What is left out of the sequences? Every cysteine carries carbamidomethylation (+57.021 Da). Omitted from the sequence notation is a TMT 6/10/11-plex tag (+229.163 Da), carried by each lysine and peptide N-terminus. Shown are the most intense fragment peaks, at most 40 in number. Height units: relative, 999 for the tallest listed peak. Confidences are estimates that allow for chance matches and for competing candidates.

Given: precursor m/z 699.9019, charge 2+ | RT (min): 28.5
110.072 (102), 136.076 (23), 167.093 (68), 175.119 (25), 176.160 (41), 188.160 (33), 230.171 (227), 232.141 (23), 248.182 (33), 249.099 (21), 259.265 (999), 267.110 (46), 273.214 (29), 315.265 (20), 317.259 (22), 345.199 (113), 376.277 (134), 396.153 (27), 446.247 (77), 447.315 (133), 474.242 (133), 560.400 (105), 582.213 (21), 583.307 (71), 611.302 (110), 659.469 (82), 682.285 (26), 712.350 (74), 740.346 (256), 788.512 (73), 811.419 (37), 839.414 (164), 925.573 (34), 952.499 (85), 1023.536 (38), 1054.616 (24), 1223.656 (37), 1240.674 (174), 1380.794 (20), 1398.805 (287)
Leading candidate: DEHEVIAK
ID confidence: 0.99
Calculated mass: 1397.7920 Da; Precursor error: -2.0 ppm; Cleavages seen: 7 of 7; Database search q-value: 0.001; Species: Bacillus subtilis; Termini: one end was not made by the enzyme; Order taken from the database: none
Assignments:
110.072	imm. H
230.171	whole tag
249.099	internal EH-H2O
267.110	internal EH
345.199	b1
376.277	y1
396.153	internal EHE
446.247	a2
447.315	y2
474.242	b2
560.400	y3
583.307	a3
611.302	b3
659.469	y4
712.350	a4
740.346	b4
788.512	y5
811.419	a5
839.414	b5
925.573	y6
952.499	b6
1023.536	b7
1054.616	y7
1398.805	p

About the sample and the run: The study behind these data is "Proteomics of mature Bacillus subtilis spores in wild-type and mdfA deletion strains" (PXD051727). The sample under study is from Bacillus subtilis PY79. The sample: strain: PY79; material: mature spores; extract: high pH reversed-phase peptide fraction; fraction: 1. Peptides were generated by digestion with trypsin. These spectra were measured on Orbitrap Fusion.